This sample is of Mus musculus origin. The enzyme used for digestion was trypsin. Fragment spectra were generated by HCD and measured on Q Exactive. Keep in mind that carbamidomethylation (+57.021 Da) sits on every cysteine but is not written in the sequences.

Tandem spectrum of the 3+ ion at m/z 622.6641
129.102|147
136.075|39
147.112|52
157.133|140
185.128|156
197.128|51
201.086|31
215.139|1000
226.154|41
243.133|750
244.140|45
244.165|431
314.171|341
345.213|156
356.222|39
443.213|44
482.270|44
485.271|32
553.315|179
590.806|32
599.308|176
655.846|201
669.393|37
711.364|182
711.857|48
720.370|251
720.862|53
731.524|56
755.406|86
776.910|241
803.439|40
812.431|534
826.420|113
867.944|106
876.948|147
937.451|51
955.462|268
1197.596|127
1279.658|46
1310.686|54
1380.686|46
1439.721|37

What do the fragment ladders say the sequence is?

Precursor m/z = 622.6641, charge = 3+, neutral mass = 1864.970 Da.

The y ladder begins at 19.018 (water plus a proton) and is read from the C-terminus:
y1 147.112: +128.094 = K
y2 244.165: +97.053 = P
y3 345.213: +101.048 = T
y4 482.270: +137.057 = H
y5 553.315: +71.045 = A
y7 826.420: +273.105 = a gap consistent with C(+57.02) + L/I, or S + W
y8 955.462: +129.042 = E
y ion 1197.596: +242.134 = a gap consistent with E + L/I, or K + N
y ion 1310.686: +113.090 = L/I
y ion 1439.721: +129.035 = E
Last y ion to whole peptide (MH+): 426.26 = an unread stretch

b ions read from the N-terminal end; the starting point is a proton (1.007):
b2 243.133: +242.126 = a gap consistent with E + L/I, or K + N
b3 314.171: +71.038 = A
b ion 669.393: +355.222 = an unread stretch

Across the two ladders, b 314.171 to the complement of y 1439.721: 113.09 = L/I

So far the sequence reads (242.126 Da)ALEL(242.134 Da)E(273.105 Da)AHTPK, with masses in place of the unread parts. Mass does not tell L from I, so L stands for either.

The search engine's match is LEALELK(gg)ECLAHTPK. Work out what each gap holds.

The gap of 242.126 is LE, calculated 242.127.
The gap of 242.134 is K(gg), calculated 242.138.
The gap of 273.105 is C(cam)L, calculated 273.115.
The peptide's calculated mass is 1864.972 Da.

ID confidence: very high
Peak assignments: y1-H2O+ (129.102), y1+ (147.112), int AL-CO (157.133), int AL (185.128), int EA (201.086), a2+ (215.139), y2-H2O+ (226.154), b2+ (243.133), y2+ (244.165), b3+ (314.171), y3+ (345.213), int EALE (443.213), y4+ (482.270), int ELK(gg) (485.271), y5+ (553.315), y9++ (599.308), y10++ (655.846), b6+ (669.393), y11-H2O++ (711.364), y11-NH3++ (711.857), y11++ (720.370), y12++ (776.910), y13++ (812.431), y7+ (826.420), y14-H2O++ (867.944), y14++ (876.948), y8-H2O+ (937.451), y8+ (955.462), y9+ (1197.596), y10+ (1310.686), y11+ (1439.721)